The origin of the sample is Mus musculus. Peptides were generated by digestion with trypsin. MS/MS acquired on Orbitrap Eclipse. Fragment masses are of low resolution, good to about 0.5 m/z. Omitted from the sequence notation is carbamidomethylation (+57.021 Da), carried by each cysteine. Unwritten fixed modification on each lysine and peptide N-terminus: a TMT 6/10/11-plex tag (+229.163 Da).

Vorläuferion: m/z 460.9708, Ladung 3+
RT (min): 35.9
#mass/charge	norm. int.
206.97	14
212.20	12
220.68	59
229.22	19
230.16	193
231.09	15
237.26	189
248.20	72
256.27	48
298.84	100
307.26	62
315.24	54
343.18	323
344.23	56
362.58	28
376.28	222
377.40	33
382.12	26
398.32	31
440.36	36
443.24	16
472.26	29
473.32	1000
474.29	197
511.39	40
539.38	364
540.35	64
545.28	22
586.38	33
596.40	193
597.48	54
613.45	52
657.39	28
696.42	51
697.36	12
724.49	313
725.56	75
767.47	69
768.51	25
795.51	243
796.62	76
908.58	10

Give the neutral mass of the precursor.
Applying (m/z − 1.00728) × 3 yields 1379.891 Da.

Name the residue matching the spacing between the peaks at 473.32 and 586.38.
Gap: 113.06 | Match: leucine or isoleucine (L/I) | Residue mass: 113.08

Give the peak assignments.
376.28 y1, 473.32 y2, 237.26 y2++, 586.38 y3, 657.39 y4, 343.18 b1, 440.36 b2, 539.38 b3, 596.40 b4, 298.84 b4++, 724.49 b5, 795.51 b6, 398.32 b6++, 908.58 b7, 315.24 a1, 377.40 y1 13C, 474.29 y2 13C, 540.35 b3 13C, 597.48 b4 13C, 725.56 b5 13C, 796.62 b6 13C

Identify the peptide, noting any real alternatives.
- LPVGQALPK	99%

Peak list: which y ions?
y1, y2, y3 and y4.

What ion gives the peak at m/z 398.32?
The m/z 398.32 peak is b6++, meaning the first 6 residues (LPVGQA), charge 2+.